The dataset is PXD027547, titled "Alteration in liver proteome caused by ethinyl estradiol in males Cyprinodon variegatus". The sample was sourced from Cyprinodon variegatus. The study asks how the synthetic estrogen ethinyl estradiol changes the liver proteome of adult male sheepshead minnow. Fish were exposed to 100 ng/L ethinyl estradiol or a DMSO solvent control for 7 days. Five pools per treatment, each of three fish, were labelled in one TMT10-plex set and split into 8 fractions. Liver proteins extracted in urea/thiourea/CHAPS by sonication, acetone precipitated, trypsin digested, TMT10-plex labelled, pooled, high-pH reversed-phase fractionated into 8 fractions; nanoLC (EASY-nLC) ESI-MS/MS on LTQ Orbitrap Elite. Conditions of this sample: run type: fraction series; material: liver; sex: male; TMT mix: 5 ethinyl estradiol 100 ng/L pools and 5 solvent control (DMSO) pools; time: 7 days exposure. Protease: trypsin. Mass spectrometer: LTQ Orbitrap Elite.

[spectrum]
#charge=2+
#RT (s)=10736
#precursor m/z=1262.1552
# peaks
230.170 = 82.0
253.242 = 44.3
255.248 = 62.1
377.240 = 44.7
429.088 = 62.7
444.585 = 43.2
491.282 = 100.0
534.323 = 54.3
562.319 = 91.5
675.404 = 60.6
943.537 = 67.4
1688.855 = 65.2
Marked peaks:
943.537 → y8
1688.855 → y15
377.240 → b1
491.282 → b2
562.319 → b3
675.404 → b4
534.323 → a3
230.170 → cleaved tag
Peptide candidates:
* (tmt)-FNAIC(cam)PGFVETDLMTNIPVR (highly likely)
PTMs: a TMT 6/10/11-plex tag on the N-terminus and carbamidomethylation on C5
Calculated mass: 2522.2864 Da
Intensity explained: 73%
Bond coverage: 6 of 19
Source protein: 15-hydroxyprostaglandin dehydrogenase [NAD(+)] (A0A3Q2EKM4)
Location: 178-197
Protein's organism: Cyprinodon variegatus
Neutral mass: 2522.296 Da
Stretches of unproven order: P6-D12, L13-R20